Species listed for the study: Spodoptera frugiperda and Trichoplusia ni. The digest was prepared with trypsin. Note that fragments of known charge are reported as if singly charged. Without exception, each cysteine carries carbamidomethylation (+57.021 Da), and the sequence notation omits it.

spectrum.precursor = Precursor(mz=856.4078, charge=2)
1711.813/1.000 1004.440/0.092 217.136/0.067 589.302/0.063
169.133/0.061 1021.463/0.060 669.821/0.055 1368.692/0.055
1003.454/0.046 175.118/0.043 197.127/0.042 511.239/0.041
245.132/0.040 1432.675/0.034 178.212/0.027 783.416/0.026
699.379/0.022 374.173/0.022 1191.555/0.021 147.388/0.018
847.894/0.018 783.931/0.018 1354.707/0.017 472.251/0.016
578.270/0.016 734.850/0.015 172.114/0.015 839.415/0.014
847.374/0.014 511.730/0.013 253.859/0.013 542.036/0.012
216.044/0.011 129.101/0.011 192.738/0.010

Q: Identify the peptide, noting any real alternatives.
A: MIEFGLPGYDERER, 99%

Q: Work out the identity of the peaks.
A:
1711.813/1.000 [none] 1004.440/0.092 [y8-NH3] 217.136/0.067 [a2] 589.302/0.063 [y4]
169.133/0.061 [none] 1021.463/0.060 [y8] 669.821/0.055 [y11++] 1368.692/0.055 [none]
1003.454/0.046 [y8-H2O] 175.118/0.043 [y1] 197.127/0.042 [none] 511.239/0.041 [y8++]
245.132/0.040 [b2] 1432.675/0.034 [none] 178.212/0.027 [none] 783.416/0.026 [none]
699.379/0.022 [none] 374.173/0.022 [b3] 1191.555/0.021 [y10] 147.388/0.018 [none]
847.894/0.018 [precursor-NH3++] 783.931/0.018 [none] 1354.707/0.017 [none] 472.251/0.016 [none]
578.270/0.016 [b5] 734.850/0.015 [none] 172.114/0.015 [none] 839.415/0.014 [none]
847.374/0.014 [none] 511.730/0.013 [none] 253.859/0.013 [none] 542.036/0.012 [none]
216.044/0.011 [none] 129.101/0.011 [none] 192.738/0.010 [none]

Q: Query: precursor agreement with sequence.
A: The calculated m/z equals 856.4091; accordingly, the error equals -1.5 ppm.

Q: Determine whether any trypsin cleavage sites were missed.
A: Yes, 1; the enzyme did not cut after R12.